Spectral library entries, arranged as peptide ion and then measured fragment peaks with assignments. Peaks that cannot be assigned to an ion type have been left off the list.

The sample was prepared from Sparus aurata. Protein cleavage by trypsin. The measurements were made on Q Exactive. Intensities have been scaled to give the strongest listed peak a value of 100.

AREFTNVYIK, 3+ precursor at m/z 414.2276
86.097 95 imm(L/I)
87.055 17 imm(N)
102.055 9 imm(E)
112.087 4 imm(R-NH3)
120.080 100 imm(F)
129.102 39 y1-H2O
130.086 32 y1-NH3
136.075 58 imm(Y)
147.112 55 y1
211.118 12 b2-NH3
228.144 10 b2
242.184 4 y2-H2O
260.195 25 y2
329.191 9 a3
357.186 22 b3
377.179 6 NVY internal
423.258 26 y3
476.259 12 a4
498.261 7 y8-H2O++
504.254 22 b4
522.326 9 y4
577.306 4 a5
587.291 9 b5-H2O
605.300 6 b5
619.341 8 y5-NH3
636.368 7 y5
719.342 20 b6
Posterior probability: 99%

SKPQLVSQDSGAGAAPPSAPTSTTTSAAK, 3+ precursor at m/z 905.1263
195.111 2 PP internal
216.097 3 SQ internal
216.133 4 b2
218.149 3 y2
226.117 9 PQ internal
238.117 2 PSA-H2O internal
256.127 2 PSA internal
282.143 3 PPS internal
331.122 3 SQD internal
339.201 6 PQL internal
353.180 6 APPS internal
376.216 2 y4
424.216 1 b4-NH3
438.269 6 PQLV internal
482.750 2 y10++
541.259 2 PSAPTS internal
554.326 2 b5
555.278 2 b11-H2O++
578.311 2 y6
610.309 8 y13++
619.309 2 b13-H2O++
628.313 3 b13++
649.830 5 y14-H2O++
653.396 7 b6
654.825 2 b14-H2O++
658.834 100 y14++
663.830 2 b14++
766.389 2 y8
867.437 2 y9
964.490 22 y10
983.512 3 b9
1035.525 4 y11
1122.556 7 y12
1127.567 1 b11
1198.602 3 b12
1219.611 19 y13
1298.653 3 y14-H2O
1316.663 47 y14
1326.657 6 b14
1369.695 4 y15-H2O
1379.688 3 b15-H2O
1380.682 4 b15-H2O M+1
1387.700 3 y15
1397.695 24 b15
Posterior probability: 99%

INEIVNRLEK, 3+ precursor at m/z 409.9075
86.097 100 imm(L/I)
87.055 4 imm(N)
101.107 2 imm(K)
102.055 7 imm(E)
129.102 19 y1-H2O
130.086 13 y1-NH3
147.112 20 y1
200.138 2 a2
211.107 2 b2-NH3
228.133 2 b2
258.144 3 y2-H2O
276.154 1 y2
342.201 2 EIV internal
357.175 3 b3
379.727 4 y6++
436.270 2 y7++
491.787 2 y8-H2O++
500.791 2 y8++
549.298 3 y9-NH3++
557.812 2 y9++
659.380 5 y5
758.448 11 y6
871.532 4 y7
Posterior probability: 99%

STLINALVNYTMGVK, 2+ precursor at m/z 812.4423
129.102 29 y1-H2O
130.086 19 y1-NH3
136.075 45 imm(Y)
147.112 33 y1
157.133 11 AL-CO internal
158.092 5 NA-CO internal
161.092 6 a2
171.076 18 b2-H2O
185.128 7 AL internal
185.164 10 LV-CO internal
186.087 11 NA internal
187.143 7 TL-CO internal
189.086 21 b2
197.128 5 TL-H2O internal
199.180 19 LI-CO internal
200.139 5 IN-CO internal
213.159 7 LV internal
214.118 4 VN internal
215.138 9 TL internal
227.175 14 LI internal
228.133 13 IN internal
246.180 6 y2
284.159 100 b3-H2O
299.170 21 INA internal
302.170 37 b3
303.201 14 y3
327.202 4 LVN internal
341.217 7 LIN internal
387.258 5 a4
398.238 5 NALV internal
412.253 8 LINA internal
415.253 7 b4
434.242 20 y4
535.289 19 y5
582.324 5 b6-H2O
583.305 5 b6-NH3
600.333 8 b6
698.358 13 y6
911.462 54 y8
1024.546 42 y9
1095.583 29 y10
1192.601 7 y11-NH3
1209.626 57 y11
1322.712 15 y12
Posterior probability: 99%

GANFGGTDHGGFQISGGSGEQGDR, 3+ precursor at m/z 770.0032
159.075 4 GT internal
173.127 7 IS-CO internal
175.118 26 y1
186.086 6 AN internal
187.070 6 GE internal
201.122 6 IS internal
234.122 13 NF-CO internal
243.107 27 b3
262.116 7 NF internal
274.102 3 GTD internal
347.165 9 y3
362.180 10 a4
390.174 4 b4
430.169 5 b5-NH3
475.223 20 y4
551.218 3 b12-NH3++
559.732 4 b12++
615.252 10 b13-NH3++
661.284 21 y6
680.297 5 b14++
748.314 14 y7
794.857 4 y16++
805.337 26 y8
829.353 5 a9
852.366 4 y17++
857.346 19 b9
862.359 63 y9
931.385 12 y10-H2O
949.390 100 y10
959.909 25 y20++
1062.470 30 y11
1101.431 4 b12-NH3
1118.452 13 b12
1190.525 5 y12
1229.494 4 b13-NH3
1246.515 16 b13
1359.601 4 b14
1394.624 3 y14
1451.632 13 y15
Posterior probability: 99%

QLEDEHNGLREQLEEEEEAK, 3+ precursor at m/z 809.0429
200.138 6 y2-H2O
201.122 7 y2-NH3
214.153 19 a2
218.149 28 y2
224.138 8 b2-H2O
225.122 5 b2-NH3
242.149 5 b2
329.180 8 y3-H2O
347.190 6 y3
353.180 5 b3-H2O
358.159 6 LED internal
468.208 8 b4-H2O
476.235 5 y4
773.368 6 b13-NH3++
780.378 8 y13++
803.033 39 prec-H2O+++
803.365 100 prec-NH3+++
828.885 5 y14-NH3++
837.395 14 y14++
902.411 6 b15-NH3++
905.922 13 y15++
966.932 10 b16-NH3++
970.446 7 y16++
976.442 6 y8
1027.963 9 y17++
1031.457 9 b17-NH3++
1083.975 8 y18-NH3++
1087.467 6 y9-NH3
1092.482 18 y18++
1095.974 19 b18-NH3++
Posterior probability: 99%